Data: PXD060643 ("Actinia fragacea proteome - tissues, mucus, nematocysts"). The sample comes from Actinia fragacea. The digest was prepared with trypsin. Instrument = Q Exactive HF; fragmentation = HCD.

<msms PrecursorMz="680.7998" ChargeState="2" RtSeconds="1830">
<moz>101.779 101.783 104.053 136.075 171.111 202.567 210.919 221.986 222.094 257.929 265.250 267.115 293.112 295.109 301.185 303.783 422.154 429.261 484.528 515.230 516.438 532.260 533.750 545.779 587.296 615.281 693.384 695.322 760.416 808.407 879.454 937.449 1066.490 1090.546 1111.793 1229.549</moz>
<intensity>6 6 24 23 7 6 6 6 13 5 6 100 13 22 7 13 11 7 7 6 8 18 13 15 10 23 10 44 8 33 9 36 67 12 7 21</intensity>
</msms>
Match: MYEELYYH(cam)R
Chance of being right: 0.70
Observed mass: 1359.585 Da
Peaks accounted for: 267.12: a2; 1066.49: y7; 695.32: y4; 937.45: y6; 808.41: y5; 104.05: immonium M; 136.08: immonium Y; 615.28: y8 2+; 295.11: b2; 1229.55: y8; 532.26: y3; 533.75: y7 2+; 293.11: YE internal; 422.15: YEE internal; 515.23: y3-NH3